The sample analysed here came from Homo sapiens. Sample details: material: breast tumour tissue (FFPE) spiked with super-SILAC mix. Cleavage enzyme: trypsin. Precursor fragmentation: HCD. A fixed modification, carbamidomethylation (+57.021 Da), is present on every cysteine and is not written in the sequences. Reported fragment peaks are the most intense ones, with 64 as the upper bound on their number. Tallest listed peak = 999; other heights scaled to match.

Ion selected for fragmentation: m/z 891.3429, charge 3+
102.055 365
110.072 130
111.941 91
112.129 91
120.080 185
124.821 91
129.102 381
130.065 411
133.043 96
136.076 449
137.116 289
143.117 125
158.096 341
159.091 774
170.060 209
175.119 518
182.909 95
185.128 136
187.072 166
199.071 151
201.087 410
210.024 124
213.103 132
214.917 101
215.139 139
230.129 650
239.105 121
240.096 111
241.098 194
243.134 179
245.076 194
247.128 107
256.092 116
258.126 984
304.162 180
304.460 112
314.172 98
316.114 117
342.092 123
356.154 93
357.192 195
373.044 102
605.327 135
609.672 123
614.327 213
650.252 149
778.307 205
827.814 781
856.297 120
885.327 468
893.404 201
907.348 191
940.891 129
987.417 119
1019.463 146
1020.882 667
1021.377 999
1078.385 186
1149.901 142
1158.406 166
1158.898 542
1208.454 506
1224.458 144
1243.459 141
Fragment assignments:
  175.119 y1 +R
  304.162 y2 +E
  650.252 y5 +GCE
  778.307 y6 +Q
  907.348 y7 +E
  827.814 y13^2+
  885.327 y14^2+ +D
  1020.882 y17^2+ +GVD
  1078.385 y18^2+ +N[Deamidated]
  1158.406 y19^2+ +C
  1243.459 y21^2+ +AV
  258.126 b2 +WA
  357.192 b3 +V
  158.096 y1-NH3
  1149.901 y19-NH3^2+
  230.129 a2
  245.076 DE internal
  102.055 immonium E
  133.043 immonium C(cam)
  159.091 immonium W
  1021.377 y17^2+ iso1
Best match: WAVCN[Deamidated]GVDDCRDNSDEQGCEER
Reliability: secure
Monoisotopic mass: 2670.9969 Da
Error: +3.7 ppm
Protein match: Low-density lipoprotein receptor-related protein 2 (LRP2, P98164)
Protein positions: 3696-3717
Precursor neutral mass: 2671.007 Da